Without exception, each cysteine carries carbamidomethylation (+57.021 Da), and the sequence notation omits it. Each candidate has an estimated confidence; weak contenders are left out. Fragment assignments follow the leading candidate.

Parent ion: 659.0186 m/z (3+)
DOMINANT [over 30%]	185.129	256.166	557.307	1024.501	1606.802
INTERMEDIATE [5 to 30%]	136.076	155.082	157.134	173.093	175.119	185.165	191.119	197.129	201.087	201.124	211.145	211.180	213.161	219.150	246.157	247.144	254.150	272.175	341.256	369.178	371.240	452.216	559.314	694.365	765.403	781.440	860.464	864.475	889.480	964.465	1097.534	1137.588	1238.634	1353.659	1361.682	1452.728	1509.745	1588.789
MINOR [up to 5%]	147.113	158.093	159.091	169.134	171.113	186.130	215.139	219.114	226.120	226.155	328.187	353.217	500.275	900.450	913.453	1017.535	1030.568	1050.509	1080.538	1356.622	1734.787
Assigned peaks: 175.119 y1+, 371.240 y3+, 557.307 y5+, 694.365 y6+, 765.403 y7+, 864.475 y8+, 1024.501 y9+, 1137.588 y10+, 1238.634 y11+, 1353.659 y12+, 1452.728 y13+, 1509.745 y14+, 1606.802 y15+, 185.129 b2+, 256.166 b3+, 158.093 y1-NH3+, 1588.789 y15-H2O+, 157.134 a2+, 155.082 int PG, 169.134 int PV-CO, 171.113 int VA, 197.129 int PV, 211.145 int LP, 215.139 int TL, 254.150 int PGV, 353.217 int AALP, 369.178 int PGVD, 186.130 b2+ M+1
Proposed sequence: LAALPGVDTLCVAHGEPVR, probability 99%
PTMs: only the fixed ones
Monoisotopic mass: 1974.0357 Da
Precursor error: -0.9 ppm
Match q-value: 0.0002
From protein: Metallo-hydrolase YflN (yflN, A0ABY3Z969)
Position in protein: 225-243
Measured neutral mass: 1974.034 Da

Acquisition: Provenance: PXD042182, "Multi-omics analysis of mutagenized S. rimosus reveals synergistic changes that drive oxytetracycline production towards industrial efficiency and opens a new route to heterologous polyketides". Sample organism: Streptomyces rimosus subsp. rimosus. Experimental condition: material: cells. The peptides result from digestion with trypsin. The mass spectrometer used for acquisition was Q Exactive HF. Peaks come from MaxQuant's processed lists, in which most multiply charged fragments are given as 1+.